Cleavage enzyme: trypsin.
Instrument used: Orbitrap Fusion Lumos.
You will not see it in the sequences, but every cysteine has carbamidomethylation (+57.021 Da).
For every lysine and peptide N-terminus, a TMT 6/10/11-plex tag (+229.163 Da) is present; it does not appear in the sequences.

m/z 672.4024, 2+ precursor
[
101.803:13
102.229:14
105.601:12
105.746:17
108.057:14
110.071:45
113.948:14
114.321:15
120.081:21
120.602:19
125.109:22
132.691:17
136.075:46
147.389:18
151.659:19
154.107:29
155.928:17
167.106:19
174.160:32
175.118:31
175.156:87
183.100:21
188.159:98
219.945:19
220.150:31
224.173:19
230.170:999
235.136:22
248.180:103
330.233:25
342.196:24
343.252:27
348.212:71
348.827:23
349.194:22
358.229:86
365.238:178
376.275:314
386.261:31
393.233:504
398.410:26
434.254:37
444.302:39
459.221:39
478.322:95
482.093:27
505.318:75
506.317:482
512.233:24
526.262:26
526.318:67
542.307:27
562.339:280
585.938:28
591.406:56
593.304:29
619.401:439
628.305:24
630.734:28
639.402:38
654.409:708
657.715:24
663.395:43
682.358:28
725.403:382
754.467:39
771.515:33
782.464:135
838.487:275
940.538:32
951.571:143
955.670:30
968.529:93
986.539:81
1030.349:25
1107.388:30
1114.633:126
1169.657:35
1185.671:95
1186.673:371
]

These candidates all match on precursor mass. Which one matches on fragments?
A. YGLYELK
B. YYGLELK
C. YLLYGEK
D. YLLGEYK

C
b and y ions with a match: 4 for A, 4 for B, 11 for C and 8 for D.

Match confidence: 0.99
Peak assignments: 230.170 intact tag, 393.233 b1, 506.317 b2, 619.401 b3, 725.403 y4, 376.275 y1, 562.339 y3, 838.487 y5, 365.238 a1, 951.571 y6, 782.464 b4, 478.322 a2, 968.529 b6, 505.318 y2, 591.406 a3, 136.075 Y immonium, 663.395 prec-H2O++, 754.467 a4, 940.538 a6